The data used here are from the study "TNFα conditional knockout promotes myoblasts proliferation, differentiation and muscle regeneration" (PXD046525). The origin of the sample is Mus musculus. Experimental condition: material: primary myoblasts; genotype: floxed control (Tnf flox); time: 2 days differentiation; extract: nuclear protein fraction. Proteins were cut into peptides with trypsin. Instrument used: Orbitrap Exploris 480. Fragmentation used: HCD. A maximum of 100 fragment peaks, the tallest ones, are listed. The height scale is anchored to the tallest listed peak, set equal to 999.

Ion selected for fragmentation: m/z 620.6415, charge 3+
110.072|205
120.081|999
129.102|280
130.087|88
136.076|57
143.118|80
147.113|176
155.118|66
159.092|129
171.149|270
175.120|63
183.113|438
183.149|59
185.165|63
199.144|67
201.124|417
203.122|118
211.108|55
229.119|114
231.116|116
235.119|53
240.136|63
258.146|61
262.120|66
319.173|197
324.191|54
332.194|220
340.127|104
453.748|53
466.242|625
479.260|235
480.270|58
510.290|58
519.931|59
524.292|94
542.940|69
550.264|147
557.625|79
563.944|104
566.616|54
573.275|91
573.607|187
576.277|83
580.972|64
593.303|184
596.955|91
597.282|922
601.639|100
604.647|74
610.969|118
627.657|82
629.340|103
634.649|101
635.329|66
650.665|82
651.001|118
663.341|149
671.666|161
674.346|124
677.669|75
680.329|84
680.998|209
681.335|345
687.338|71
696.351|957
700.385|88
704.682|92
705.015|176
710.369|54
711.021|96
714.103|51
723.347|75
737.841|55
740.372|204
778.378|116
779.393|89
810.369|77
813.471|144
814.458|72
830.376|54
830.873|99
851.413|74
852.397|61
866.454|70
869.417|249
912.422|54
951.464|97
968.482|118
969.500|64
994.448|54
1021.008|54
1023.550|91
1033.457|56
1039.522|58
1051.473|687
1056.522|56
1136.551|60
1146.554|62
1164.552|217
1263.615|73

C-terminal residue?
Residue: arginine (R).

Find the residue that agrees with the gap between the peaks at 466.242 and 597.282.
They sit 131.040 apart, and that matches methionine (M) (residue mass 131.040).

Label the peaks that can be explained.
mz,ion
175.120,y1 +R
319.173,y3 +GS
466.242,y4 +F
597.282,y5 +M
696.351,y6 +V
866.454,y8 +GI
340.127,b3 +SDH
550.264,b5 +PI
663.341,b6 +I
778.378,b7 +D
994.448,b9 +TN(+0.98)
1051.473,b10 +G
1164.552,b11 +I
1263.615,b12 +V
1033.457,b10-H2O
1146.554,b11-H2O
110.072,imm H
120.081,imm F

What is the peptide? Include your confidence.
{"SDHPIIDTN(+0.98)GIVMFGSR": "near certain, 98%"}